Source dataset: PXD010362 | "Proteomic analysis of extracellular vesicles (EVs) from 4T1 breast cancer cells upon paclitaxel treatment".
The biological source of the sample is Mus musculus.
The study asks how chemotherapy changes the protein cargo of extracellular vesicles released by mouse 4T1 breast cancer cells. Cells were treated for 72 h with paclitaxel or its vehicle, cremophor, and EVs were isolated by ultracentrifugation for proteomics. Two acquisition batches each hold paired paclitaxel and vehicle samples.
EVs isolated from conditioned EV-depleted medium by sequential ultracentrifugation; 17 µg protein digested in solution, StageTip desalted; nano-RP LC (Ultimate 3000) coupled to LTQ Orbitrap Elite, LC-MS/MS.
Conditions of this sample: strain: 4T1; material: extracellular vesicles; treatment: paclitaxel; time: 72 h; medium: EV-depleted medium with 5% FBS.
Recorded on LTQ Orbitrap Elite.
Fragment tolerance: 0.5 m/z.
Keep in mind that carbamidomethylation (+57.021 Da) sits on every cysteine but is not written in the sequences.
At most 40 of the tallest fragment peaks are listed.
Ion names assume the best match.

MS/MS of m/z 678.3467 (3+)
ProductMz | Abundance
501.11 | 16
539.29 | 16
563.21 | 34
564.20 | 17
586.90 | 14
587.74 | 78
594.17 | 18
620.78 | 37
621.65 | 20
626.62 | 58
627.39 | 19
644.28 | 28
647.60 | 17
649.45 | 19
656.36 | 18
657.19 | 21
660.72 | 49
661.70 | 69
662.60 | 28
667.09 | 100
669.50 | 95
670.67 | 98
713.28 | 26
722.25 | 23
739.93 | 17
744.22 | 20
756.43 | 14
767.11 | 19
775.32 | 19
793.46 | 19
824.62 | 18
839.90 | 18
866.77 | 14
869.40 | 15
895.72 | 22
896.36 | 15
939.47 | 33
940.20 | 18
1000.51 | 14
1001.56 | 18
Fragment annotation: none
Call: unidentified